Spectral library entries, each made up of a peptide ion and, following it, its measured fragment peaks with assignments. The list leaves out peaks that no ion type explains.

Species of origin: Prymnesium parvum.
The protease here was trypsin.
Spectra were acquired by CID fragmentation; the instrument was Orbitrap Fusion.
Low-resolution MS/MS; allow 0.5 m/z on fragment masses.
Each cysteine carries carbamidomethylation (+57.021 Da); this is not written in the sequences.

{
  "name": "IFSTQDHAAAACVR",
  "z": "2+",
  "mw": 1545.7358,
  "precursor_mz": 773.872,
  "mz_values": [765.3,647.4,718.3,855.3,558.3,576.4,1098.4,675.3,970.6,900.6,505.5,717.5,434.3,1042.5,701.4],
  "intensity_values": [1.000,0.510,0.389,0.334,0.301,0.284,0.282,0.278,0.275,0.259,0.242,0.240,0.214,0.172,0.146],
  "ann": ["precursor-H2O++","y6","y7","y8","y5-H2O","y5","y10","b6-NH3","y9","b8","y4","y13++","y3","b10","y7-NH3"]
}
Probability correct: 0.99